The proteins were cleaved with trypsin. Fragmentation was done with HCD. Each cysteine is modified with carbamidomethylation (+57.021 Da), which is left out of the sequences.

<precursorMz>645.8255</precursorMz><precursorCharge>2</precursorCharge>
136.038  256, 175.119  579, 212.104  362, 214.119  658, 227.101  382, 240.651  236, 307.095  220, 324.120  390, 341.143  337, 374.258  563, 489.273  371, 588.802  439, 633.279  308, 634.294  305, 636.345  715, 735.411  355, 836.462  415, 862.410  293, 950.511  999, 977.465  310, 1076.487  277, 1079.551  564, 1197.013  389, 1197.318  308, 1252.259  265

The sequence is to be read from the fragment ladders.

Taking the precursor at m/z 645.8255 with its charge of 2+, we get a neutral mass of 1289.636 Da.

y ions: C-terminus first, starting mass water plus a proton (19.018):
y1 175.119: +156.101 = R
y3 374.258: +199.139 = a gap consistent with A + K
y4 489.273: +115.015 = D
y5 636.345: +147.072 = F
y6 735.411: +99.066 = V
y7 836.462: +101.051 = T
y8 950.511: +114.049 = N
y9 1079.551: +129.040 = E
What is left from the last y ion to MH+: 211.09 = a gap consistent with N + P

b-ion ladder, read starting at the N-terminus, from a single proton (1.007):
b2 212.104: +211.097 = a gap consistent with N + P
b3 341.143: +129.039 = E

Result: [211.097 Da]ENTVFD[199.139 Da]R, incomplete where a mass is shown.

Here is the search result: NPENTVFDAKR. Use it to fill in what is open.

211.097: NP, 211.096 by calculation
199.139: AK, 199.132 by calculation
The whole peptide comes to 1289.636 Da, against 1289.636 measured.

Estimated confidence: firm, 99%
Ion assignments: 175.119 -> y1; 212.104 -> b2; 227.101 -> int PE; 324.120 -> b3-17; 341.143 -> b3; 374.258 -> y3; 489.273 -> y4; 588.802 -> y10^2; 636.345 -> y5; 735.411 -> y6; 836.462 -> y7; 950.511 -> y8; 1079.551 -> y9